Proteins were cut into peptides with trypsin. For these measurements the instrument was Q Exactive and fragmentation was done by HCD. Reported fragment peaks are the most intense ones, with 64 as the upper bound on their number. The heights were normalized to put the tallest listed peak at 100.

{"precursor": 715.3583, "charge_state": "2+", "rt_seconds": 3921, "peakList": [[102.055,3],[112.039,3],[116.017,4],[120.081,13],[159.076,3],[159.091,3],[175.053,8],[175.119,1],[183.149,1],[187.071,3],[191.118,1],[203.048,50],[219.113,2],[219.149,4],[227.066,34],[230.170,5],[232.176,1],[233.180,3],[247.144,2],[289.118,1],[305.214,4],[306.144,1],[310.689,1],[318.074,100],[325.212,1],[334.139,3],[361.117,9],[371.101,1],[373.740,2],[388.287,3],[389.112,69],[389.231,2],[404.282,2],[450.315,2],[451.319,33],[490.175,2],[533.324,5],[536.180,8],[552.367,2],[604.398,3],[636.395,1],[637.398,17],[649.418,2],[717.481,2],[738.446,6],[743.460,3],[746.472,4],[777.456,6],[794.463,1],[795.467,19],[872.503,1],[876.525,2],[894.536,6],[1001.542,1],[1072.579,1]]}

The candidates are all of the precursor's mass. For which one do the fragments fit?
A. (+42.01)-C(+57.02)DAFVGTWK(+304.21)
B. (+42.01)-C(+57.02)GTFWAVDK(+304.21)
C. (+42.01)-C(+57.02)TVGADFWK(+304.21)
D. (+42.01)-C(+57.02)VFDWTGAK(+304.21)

Final answer: A, (+42.01)-C(+57.02)DAFVGTWK(+304.21). Matched fragment ions of the b and y series: 9 for A, 3 for B, 3 for C and 2 for D.

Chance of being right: 0.99
Explained peaks: [(451.32, "y1 +K(+304.21)"), (637.40, "y2 +W"), (738.45, "y3 +T"), (795.47, "y4 +G"), (894.54, "y5 +V"), (203.05, "b1 +(+42.01)-C(+57.02)"), (318.07, "b2 +D"), (389.11, "b3 +A"), (536.18, "b4 +F"), (777.46, "y4-H2O"), (389.23, "y4-H2O++"), (876.53, "y5-H2O"), (371.10, "b3-H2O"), (175.05, "a1"), (361.12, "a3"), (159.08, "GT internal"), (187.07, "DA internal"), (191.12, "AF-CO internal"), (219.11, "AF internal"), (219.15, "FV-CO internal"), (247.14, "FV internal"), (334.14, "DAF internal"), (120.08, "imm(F)"), (159.09, "imm(W)"), (305.21, "whole tag")]